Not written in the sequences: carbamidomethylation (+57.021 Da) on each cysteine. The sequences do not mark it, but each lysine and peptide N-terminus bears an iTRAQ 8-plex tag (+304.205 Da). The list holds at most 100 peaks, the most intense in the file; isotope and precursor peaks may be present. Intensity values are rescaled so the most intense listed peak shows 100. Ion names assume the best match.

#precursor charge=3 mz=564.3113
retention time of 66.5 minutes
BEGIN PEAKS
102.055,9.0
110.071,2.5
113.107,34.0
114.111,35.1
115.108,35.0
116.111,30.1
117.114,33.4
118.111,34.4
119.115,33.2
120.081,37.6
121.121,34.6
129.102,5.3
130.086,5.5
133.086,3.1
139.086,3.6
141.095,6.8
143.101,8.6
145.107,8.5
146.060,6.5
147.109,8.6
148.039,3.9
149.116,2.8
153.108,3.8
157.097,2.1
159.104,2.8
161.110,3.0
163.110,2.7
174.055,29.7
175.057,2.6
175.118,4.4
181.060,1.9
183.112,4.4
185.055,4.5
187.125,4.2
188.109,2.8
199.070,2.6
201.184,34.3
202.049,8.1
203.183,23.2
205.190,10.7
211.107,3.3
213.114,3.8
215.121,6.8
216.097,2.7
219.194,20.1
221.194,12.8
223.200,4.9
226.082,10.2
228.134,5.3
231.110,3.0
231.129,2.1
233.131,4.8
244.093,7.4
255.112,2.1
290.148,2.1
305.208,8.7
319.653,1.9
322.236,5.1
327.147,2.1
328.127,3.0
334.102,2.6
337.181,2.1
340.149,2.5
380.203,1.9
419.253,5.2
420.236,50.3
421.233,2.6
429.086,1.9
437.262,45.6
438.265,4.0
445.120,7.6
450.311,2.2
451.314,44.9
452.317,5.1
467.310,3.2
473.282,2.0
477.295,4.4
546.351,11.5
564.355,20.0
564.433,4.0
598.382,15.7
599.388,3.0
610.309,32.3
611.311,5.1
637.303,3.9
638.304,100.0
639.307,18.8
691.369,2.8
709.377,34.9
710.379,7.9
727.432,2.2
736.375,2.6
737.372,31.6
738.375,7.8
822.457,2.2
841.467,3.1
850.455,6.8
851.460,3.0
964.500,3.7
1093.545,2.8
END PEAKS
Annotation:
m/z 451.314: y_1
m/z 598.382: y_2
m/z 727.432: y_3
m/z 841.467: y_4
m/z 421.233: y_4^2+
m/z 420.236: b_1
m/z 638.304: b_2
m/z 737.372: b_3
m/z 850.455: b_4
m/z 964.500: b_5
m/z 1093.545: b_6
m/z 610.309: a_2
m/z 709.377: a_3
m/z 822.457: a_4
m/z 216.097: internal NE-CO
m/z 226.082: internal NE-H2O
m/z 228.134: internal LN
m/z 244.093: internal NE
m/z 102.055: E immonium
m/z 305.208: intact tag
m/z 113.107: tag reporter
m/z 114.111: tag reporter
m/z 115.108: tag reporter
m/z 116.111: tag reporter
m/z 117.114: tag reporter
m/z 118.111: tag reporter
m/z 119.115: tag reporter
m/z 121.121: tag reporter
m/z 452.317: y_1 M+1
m/z 599.388: y_2 M+1
m/z 611.311: a_2 M+1
m/z 639.307: b_2 M+1
m/z 710.379: a_3 M+1
m/z 738.375: b_3 M+1
m/z 851.460: b_4 M+1
Shortlist:
1. DW[Dioxidation]VLNEFK [good, 90%]
Mods: dioxidation on W2 | Monoisotopic mass: 1689.9187 Da | Mass error: -3.9 ppm | Share of listed intensity explained: 60% | Backbone bonds with an ion: 7 of 7 | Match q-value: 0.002 | Protein: Probable ATP-dependent RNA helicase DDX5 (Ddx5, A0A8I6G4Y3) | Protein positions: 383-390 | Observed mass: 1689.912 Da | Order not shown by the fragments: none

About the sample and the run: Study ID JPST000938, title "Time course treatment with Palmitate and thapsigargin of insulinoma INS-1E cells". Sample from Rattus rattus. Recorded for this sample: material: INS-1E insulinoma cells; strain: INS-1E. For digestion, trypsin was used. Data were collected with HCD fragmentation on LTQ Orbitrap Velos.